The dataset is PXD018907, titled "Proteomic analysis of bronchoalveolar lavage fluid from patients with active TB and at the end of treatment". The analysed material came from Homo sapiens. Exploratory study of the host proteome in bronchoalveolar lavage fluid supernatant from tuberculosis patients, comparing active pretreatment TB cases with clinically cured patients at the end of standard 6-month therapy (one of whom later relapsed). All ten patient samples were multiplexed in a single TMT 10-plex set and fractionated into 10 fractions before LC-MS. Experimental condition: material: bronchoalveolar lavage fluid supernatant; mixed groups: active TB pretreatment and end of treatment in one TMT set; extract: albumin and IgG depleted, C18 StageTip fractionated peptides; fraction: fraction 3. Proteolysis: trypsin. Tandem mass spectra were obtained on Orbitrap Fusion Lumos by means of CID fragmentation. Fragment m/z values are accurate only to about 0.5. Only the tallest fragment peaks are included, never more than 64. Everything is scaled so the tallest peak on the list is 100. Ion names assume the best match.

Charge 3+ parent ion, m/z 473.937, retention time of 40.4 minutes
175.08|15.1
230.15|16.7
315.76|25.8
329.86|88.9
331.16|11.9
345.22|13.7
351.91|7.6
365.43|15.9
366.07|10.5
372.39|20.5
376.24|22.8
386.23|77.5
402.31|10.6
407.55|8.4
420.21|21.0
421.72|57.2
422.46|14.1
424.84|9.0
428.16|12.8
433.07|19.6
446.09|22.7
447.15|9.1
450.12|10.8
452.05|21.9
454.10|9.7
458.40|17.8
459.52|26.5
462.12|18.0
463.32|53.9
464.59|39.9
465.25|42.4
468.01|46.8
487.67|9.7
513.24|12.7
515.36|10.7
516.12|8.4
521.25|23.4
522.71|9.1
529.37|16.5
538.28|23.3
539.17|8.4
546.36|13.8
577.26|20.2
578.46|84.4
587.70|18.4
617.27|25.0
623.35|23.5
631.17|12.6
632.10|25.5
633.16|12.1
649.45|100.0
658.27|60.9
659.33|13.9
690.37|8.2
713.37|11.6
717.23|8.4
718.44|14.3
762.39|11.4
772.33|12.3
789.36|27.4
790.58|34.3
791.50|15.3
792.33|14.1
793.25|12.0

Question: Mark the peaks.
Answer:
* 175.08 = y1
* 345.22 = y3
* 386.23 = b1
* 422.46 = b6++
* 446.09 = y4
* 447.15 = y4 13C
* 468.01 = precursor-H2O+++
* 487.67 = b7++
* 538.28 = b8++
* 577.26 = y5
* 587.70 = b9++
* 623.35 = b10++
* 690.37 = y6

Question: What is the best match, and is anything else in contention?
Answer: [+229.1629]-RASGELMTVAR
Confidence in the match: 98%
Other possibilities: none found

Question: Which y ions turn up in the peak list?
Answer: y1, y3, y4, y5 and y6.

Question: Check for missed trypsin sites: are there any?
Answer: 1 left uncut: after R1.

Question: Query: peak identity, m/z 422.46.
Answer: Assignment for m/z 422.46: b6++, i.e. the first 6 residues (RASGEL), charge 2+.

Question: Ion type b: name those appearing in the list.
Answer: b1, b6, b7, b8, b9 and b10.